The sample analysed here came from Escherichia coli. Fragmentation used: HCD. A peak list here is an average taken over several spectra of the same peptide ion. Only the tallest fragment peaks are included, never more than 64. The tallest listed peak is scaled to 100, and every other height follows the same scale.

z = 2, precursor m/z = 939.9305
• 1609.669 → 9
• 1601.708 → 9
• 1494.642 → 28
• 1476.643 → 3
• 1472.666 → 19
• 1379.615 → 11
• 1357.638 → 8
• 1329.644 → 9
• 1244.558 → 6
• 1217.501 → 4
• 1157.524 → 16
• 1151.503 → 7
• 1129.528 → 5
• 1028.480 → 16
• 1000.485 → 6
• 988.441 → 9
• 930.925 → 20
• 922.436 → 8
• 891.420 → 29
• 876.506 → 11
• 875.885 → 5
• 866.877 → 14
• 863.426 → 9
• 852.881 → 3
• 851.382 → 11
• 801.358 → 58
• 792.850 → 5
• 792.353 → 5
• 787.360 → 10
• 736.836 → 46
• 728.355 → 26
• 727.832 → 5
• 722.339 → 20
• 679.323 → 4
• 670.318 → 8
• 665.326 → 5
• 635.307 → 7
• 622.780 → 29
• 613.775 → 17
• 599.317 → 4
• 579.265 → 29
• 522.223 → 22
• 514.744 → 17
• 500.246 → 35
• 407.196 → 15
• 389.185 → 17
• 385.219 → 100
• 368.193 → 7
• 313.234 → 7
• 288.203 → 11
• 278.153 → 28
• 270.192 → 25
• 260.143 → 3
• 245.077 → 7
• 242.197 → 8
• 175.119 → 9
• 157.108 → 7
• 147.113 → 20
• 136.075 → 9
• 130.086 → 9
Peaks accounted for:
ion	m/z
y1	147.113
y2	278.153
y3	407.196
y4	522.223
y5	635.307
y6	722.339
y7	851.382
y8	988.441
y9	1151.503
y11	1379.615
y12	1494.642
y13	1609.669
b2	270.192
b3	385.219
b4	500.246
b5	599.317
b6	728.355
b7	891.420
b8	1028.480
b8²⁺	514.744
b9	1157.524
b9²⁺	579.265
b10	1244.558
b10²⁺	622.780
b11	1357.638
b11²⁺	679.323
b12	1472.666
b12²⁺	736.836
b13	1601.708
b13²⁺	801.358
b14²⁺	866.877
y1-NH3	130.086
y2-H2O	260.143
y3-H2O	389.185
y12-H2O	1476.643
y14-H2O²⁺	852.881
b3-NH3	368.193
b10-H2O²⁺	613.775
b11-H2O²⁺	670.318
b12-H2O²⁺	727.832
b13-H2O²⁺	792.353
b13-NH3²⁺	792.850
a2	242.197
a7	863.426
a8	1000.485
a9	1129.528
a11	1329.644
precursor-H2O²⁺	930.925
internal DE	245.077
imm Y	136.075
Peptide: RLN(+0.98)DVEYHESIDEMK (confidence 0.99)
Theoretical neutral mass: 1877.8465 Da
Explained intensity: 91%
From protein: Bacterioferritin (bfr, P0ABD3)
Organism: Escherichia coli
Stretches of unproven order: R1-L2